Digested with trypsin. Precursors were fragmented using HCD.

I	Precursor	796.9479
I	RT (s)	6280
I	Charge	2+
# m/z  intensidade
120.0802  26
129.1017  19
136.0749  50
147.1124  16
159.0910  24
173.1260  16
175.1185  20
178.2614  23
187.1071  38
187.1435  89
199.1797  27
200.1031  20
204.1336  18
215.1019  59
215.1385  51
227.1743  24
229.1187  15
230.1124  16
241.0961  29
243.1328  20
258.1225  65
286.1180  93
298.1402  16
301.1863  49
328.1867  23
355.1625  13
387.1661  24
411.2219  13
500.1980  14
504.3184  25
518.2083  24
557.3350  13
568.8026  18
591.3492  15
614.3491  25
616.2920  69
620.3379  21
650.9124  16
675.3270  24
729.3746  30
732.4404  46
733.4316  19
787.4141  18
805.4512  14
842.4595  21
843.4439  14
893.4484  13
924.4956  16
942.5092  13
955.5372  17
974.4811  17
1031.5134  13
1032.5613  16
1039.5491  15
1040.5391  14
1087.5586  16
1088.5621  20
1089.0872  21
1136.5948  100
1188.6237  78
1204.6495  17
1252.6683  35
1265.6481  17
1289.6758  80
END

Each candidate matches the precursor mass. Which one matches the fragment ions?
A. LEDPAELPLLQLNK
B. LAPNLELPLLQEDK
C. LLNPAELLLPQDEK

Selected: C, LLNPAELLLPQDEK.

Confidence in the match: 99%
Marked peaks:
y5: 616.29
y11: 1252.67
y6: 729.37
a2: 199.18
b2: 227.17
b6-H2O: 620.34
y7: 842.46
y1-H2O: 129.10
y8: 955.54
y1: 147.11